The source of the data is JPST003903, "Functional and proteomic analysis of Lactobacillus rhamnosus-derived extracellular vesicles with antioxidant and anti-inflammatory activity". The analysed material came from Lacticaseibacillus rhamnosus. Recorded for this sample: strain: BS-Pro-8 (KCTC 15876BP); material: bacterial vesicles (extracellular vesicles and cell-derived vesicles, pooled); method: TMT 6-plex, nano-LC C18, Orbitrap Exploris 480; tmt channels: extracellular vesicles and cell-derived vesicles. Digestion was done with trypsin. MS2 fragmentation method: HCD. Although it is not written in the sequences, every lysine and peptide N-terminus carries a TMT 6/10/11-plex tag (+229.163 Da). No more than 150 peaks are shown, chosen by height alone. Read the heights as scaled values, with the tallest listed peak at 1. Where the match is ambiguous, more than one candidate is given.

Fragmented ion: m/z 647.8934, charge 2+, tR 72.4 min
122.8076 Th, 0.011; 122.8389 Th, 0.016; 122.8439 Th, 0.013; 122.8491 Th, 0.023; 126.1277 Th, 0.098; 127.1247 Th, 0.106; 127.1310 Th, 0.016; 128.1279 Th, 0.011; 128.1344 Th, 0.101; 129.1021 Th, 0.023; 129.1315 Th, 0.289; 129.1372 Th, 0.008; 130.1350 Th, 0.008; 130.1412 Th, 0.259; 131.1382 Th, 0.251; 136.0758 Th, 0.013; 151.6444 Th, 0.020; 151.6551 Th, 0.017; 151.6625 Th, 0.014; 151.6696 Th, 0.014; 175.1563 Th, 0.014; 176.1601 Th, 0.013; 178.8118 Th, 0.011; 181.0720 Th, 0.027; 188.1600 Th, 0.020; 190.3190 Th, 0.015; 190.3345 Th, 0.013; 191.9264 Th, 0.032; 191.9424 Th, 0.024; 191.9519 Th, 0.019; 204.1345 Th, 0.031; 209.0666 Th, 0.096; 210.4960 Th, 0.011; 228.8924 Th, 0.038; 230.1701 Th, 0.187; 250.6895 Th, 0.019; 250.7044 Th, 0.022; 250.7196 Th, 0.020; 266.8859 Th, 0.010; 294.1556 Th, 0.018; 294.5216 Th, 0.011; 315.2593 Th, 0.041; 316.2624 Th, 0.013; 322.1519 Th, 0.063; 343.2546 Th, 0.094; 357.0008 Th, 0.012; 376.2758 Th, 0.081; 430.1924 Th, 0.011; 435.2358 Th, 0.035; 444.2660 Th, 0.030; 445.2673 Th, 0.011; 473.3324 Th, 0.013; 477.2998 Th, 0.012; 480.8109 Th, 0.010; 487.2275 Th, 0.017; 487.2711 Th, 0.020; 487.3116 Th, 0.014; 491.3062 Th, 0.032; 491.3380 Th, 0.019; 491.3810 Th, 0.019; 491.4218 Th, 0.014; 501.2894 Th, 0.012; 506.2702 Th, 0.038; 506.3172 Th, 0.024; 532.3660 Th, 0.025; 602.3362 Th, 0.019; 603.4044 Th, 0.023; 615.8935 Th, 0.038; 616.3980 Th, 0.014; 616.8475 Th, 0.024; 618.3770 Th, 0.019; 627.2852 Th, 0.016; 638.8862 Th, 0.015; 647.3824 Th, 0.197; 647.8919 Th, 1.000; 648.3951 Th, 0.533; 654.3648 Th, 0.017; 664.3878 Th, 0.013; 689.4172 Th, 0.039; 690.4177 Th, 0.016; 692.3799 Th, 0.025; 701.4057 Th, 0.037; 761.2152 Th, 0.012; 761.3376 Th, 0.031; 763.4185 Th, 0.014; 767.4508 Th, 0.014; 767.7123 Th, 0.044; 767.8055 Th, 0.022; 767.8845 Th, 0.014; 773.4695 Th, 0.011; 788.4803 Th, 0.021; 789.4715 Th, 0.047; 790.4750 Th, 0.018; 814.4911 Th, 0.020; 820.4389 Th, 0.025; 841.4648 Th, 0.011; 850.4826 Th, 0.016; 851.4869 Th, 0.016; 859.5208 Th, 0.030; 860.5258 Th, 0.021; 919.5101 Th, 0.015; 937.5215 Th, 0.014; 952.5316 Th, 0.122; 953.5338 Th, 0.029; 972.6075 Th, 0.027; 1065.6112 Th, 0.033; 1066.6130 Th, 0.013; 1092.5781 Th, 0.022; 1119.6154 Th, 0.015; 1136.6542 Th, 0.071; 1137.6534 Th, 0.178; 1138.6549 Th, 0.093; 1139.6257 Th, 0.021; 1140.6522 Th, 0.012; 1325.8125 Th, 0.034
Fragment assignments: prec 2+ at 647.8919, prec 2+ iso1 at 648.3951, reporter at 129.1315, reporter at 130.1412, reporter at 131.1382, cleaved tag at 230.1701, y7 at 952.5316, reporter at 127.1247, reporter at 128.1344, reporter at 126.1277, b1 at 343.2546, y1 at 376.2758, y6 at 789.4715, a1 at 315.2593, y7 iso1 at 953.5338, b4 at 692.3799, b6 at 820.4389, y3 at 532.3660, b2 at 506.3172, y4 at 603.4044, y6 iso1 at 790.4750, reporter at 127.1310, b7 at 919.5101, prec-H2O 2+ at 638.8862, b5 at 763.4185, immonium Y at 136.0758, a1 iso1 at 316.2624, a4 at 664.3878, reporter at 128.1279, reporter at 130.1350, reporter at 129.1372
Potential peptides: {"IYGEAGVK": 0.99}
Modified residues: only the fixed ones
Monoisotopic mass: 1293.7698 Da
Precursor error: +1.9 ppm
Cleavages seen: 6 of 7
Organism: Lacticaseibacillus rhamnosus
Measured neutral mass: 1293.772 Da